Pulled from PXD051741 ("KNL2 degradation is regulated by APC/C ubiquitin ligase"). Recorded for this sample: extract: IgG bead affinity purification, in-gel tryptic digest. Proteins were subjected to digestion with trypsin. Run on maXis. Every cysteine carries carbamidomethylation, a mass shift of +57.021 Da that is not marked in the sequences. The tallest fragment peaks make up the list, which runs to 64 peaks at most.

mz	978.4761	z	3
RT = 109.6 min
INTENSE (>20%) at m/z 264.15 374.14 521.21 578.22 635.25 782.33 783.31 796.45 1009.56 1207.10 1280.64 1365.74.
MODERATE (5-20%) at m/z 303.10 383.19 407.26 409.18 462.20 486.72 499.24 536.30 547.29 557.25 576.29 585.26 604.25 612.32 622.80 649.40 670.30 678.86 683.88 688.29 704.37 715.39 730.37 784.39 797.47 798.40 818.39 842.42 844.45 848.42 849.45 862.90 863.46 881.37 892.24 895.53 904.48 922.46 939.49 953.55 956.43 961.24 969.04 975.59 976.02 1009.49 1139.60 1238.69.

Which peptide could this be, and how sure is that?
[Acetyl]-MEAFGGFVMDEQAIQVENVFLEFLK
Posterior probability: 99%
Other candidates: none in contention

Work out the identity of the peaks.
{"y3": 407.26, "y4": 536.30, "y5": 649.40, "y6": 796.45, "y7": 895.53, "y8": 1009.56, "y11": 1365.74, "y21++": 1207.10, "y22++": 1280.64, "b2": 303.10, "b3": 374.14, "b4": 521.21, "b5": 578.22, "b6": 635.25, "b7": 782.33, "b8": 881.37}